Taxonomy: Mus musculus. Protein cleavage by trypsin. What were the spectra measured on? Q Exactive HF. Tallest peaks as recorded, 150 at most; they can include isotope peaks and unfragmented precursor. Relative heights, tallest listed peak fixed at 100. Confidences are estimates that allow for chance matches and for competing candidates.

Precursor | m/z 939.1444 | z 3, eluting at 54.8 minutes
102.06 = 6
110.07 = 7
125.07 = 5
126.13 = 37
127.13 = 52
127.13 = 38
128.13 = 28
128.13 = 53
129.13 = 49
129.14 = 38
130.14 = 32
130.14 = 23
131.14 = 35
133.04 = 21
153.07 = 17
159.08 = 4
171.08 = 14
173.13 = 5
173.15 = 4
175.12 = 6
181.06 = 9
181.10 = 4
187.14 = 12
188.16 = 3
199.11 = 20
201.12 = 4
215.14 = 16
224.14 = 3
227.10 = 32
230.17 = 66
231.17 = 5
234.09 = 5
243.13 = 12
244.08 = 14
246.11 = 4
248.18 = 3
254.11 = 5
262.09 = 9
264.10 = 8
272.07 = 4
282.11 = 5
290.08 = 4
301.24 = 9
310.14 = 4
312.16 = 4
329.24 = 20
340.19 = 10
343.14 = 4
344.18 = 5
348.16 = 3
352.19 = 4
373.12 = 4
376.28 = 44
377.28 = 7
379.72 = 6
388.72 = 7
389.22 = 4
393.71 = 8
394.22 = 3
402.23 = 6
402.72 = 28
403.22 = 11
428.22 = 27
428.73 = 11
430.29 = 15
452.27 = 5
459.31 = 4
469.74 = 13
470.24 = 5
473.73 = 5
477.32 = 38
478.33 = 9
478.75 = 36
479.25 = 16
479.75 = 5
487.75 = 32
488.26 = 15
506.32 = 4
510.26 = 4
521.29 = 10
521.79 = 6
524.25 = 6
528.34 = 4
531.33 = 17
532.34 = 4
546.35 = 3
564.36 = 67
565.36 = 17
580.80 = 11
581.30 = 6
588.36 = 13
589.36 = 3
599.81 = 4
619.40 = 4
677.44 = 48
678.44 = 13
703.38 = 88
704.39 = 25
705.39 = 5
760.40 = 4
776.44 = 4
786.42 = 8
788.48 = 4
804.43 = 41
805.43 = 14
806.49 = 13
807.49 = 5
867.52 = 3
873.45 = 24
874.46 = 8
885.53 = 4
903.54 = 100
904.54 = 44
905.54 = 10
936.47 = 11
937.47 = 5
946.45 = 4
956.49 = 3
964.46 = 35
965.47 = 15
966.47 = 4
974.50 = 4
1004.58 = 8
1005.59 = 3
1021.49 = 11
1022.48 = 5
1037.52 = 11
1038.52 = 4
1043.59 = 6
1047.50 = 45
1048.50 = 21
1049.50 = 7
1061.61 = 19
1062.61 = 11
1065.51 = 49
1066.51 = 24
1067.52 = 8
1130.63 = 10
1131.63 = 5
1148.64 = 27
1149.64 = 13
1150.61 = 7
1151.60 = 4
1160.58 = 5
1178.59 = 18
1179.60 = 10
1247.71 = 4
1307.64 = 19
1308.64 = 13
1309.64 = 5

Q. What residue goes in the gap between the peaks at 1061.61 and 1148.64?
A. Subtraction gives 87.03, which matches the residue mass of serine (S) (87.03).

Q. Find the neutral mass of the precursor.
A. M = (m/z − 1.00728) × 3 = 2814.411 Da.

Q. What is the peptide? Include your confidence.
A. {"[TMT6plex]-VTTGDTC[Carbamidomethyl]TLEC[Carbamidomethyl]TVSGTPELSTK[TMT6plex]": "99%"}

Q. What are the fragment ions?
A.
376.28,y1 +K[TMT6plex]
477.32,y2 +T
564.36,y3 +S
677.44,y4 +L
806.49,y5 +E
903.54,y6 +P
452.27,y6++
1004.58,y7 +T
1061.61,y8 +G
1148.64,y9 +S
1247.71,y10 +V
329.24,b1 +[TMT6plex]-V
430.29,b2 +T
531.33,b3 +T
588.36,b4 +G
703.38,b5 +D
804.43,b6 +T
964.46,b7 +C[Carbamidomethyl]
1065.51,b8 +T
1178.59,b9 +L
1307.64,b10 +E
459.31,y2-H2O
546.35,y3-H2O
788.48,y5-H2O
885.53,y6-H2O
1043.59,y8-H2O
1130.63,y9-H2O
786.42,b6-H2O
946.45,b7-H2O
1047.50,b8-H2O
1160.58,b9-H2O
301.24,a1
776.44,a6
936.47,a7
1037.52,a8
159.08,internal TG
173.13,internal TV-CO
181.10,internal TP-H2O
187.14,internal TL-CO
199.11,internal TP
201.12,internal TV
215.14,internal TL
227.10,internal PE
234.09,internal TC[Carbamidomethyl]-CO
243.13,internal LE
244.08,internal TC[Carbamidomethyl]-H2O
246.11,internal SGT
262.09,internal TC[Carbamidomethyl]
272.07,internal EC[Carbamidomethyl]-H2O
290.08,internal EC[Carbamidomethyl]
340.19,internal PEL
344.18,internal TLE
102.06,immonium E
133.04,immonium C(cam)
230.17,whole tag
126.13,reporter
127.13,reporter
127.13,reporter
128.13,reporter
128.13,reporter
129.13,reporter
129.14,reporter
130.14,reporter
130.14,reporter
131.14,reporter
231.17,whole tag isotope
377.28,y1 isotope
478.33,y2 isotope
532.34,b3 isotope
565.36,y3 isotope
589.36,b4 isotope
678.44,y4 isotope
704.39,b5 isotope
705.39,b5 2nd isotope
805.43,b6 isotope
807.49,y5 isotope
904.54,y6 isotope
905.54,y6 2nd isotope
937.47,a7 isotope
965.47,b7 isotope
966.47,b7 2nd isotope
1005.59,y7 isotope
1038.52,a8 isotope
1048.50,b8-H2O isotope
1049.50,b8-H2O 2nd isotope
1062.61,y8 isotope
1066.51,b8 isotope
1067.52,b8 2nd isotope
1131.63,y9-H2O isotope
1149.64,y9 isotope
1179.60,b9 isotope
1308.64,b10 isotope
1309.64,b10 2nd isotope

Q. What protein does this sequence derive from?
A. Titin (Ttn, A2ASS6), residues 8485 to 8506.

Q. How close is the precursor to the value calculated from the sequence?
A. Theoretical m/z = 939.1417, thus error = +2.9 ppm.

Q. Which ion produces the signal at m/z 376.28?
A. The ion at m/z 376.28 is y1, corresponding to the last residue (K), charge 1+.